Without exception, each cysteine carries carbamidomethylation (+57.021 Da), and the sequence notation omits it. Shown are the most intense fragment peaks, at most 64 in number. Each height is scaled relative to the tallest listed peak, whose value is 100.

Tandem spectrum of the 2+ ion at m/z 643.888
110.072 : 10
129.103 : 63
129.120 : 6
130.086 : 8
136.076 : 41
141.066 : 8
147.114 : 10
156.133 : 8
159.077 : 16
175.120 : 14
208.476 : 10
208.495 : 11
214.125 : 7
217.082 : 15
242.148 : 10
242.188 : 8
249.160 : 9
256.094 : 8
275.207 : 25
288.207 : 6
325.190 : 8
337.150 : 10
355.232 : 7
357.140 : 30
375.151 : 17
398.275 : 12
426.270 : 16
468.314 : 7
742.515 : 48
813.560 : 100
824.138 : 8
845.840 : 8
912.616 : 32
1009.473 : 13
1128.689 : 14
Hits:
1) GTDTVAGLALIKK, 0.99
Modified residues: none; Theoretical neutral mass: 1285.7606 Da; Bonds covered: 6 of 12; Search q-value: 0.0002; From protein: Nicotinamide phosphoribosyltransferase (NAMPT, P43490); Organism: Homo sapiens; Neutral mass: 1285.761 Da
Fragment ions: y1-H2O = 129.103, y1-NH3 = 130.086, b2-H2O = 141.066, y1 = 147.114, b2 = 159.077, int(TD) = 217.082, int(AGL) = 242.148, int(IK) = 242.188, b3-H2O = 256.094, y2 = 275.207, int(GLAL) = 355.232, b4-H2O = 357.140, b4 = 375.151, y7 = 742.515, y8 = 813.560, y9 = 912.616, y11 = 1128.689

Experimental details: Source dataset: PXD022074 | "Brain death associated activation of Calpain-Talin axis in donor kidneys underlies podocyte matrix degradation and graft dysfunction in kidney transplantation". This sample is of Homo sapiens origin. Sample conditions: run type: fraction series; material: kidney cortex biopsy, pooled; fraction: gel slice 13. The protease here was trypsin. The instrument was Q Exactive HF.